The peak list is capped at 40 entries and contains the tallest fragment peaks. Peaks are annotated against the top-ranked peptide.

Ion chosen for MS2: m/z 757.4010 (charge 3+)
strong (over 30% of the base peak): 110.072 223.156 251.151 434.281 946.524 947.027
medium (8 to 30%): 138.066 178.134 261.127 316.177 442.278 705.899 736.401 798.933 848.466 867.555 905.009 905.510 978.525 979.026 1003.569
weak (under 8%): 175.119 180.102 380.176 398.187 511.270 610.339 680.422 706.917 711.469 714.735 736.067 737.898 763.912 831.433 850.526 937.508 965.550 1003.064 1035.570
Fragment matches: 175.12 (y1 +R), 442.28 (y4 +PIG), 867.56 (y8), 434.28 (y8 2+), 737.90 (y13 2+), 251.15 (b2 +HI), 398.19 (b3 +M[Oxidation]), 511.27 (b4 +L), 610.34 (b5 +V), 680.42 (y6-NH3), 850.53 (y8-NH3), 965.55 (y9-NH3), 705.90 (y13-CH4SO 2+), 380.18 (b3-H2O), 223.16 (a2), 736.07 (p-CH4SO 3+), 261.13 (int IM[Oxidation]), 110.07 (imm H)
Ranking:
1. HIM[Oxidation]LVADM[Oxidation]MTLDGIVRPIGR: tentative
2. HIM[Oxidation]LVADMM[Oxidation]TLDGIVRPIGR: tentative
Same sequence; the site is what is uncertain.
Observed mass: 2269.181 Da

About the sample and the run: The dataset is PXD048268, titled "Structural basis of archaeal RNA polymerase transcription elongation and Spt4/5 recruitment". Source species: Pyrococcus furiosus. Experimental condition: material: His-tag affinity eluate from cell lysate; genotype: His-tagged rpoD (RNA polymerase subunit D); treatment: pulldown bait: His-tagged RNA polymerase; time: 12 hours growth; medium: half-strength SME with yeast extract, peptone, pyruvate; setting: 95 °C, anaerobic. The sample was digested using trypsin. Data acquired on Q Exactive HF.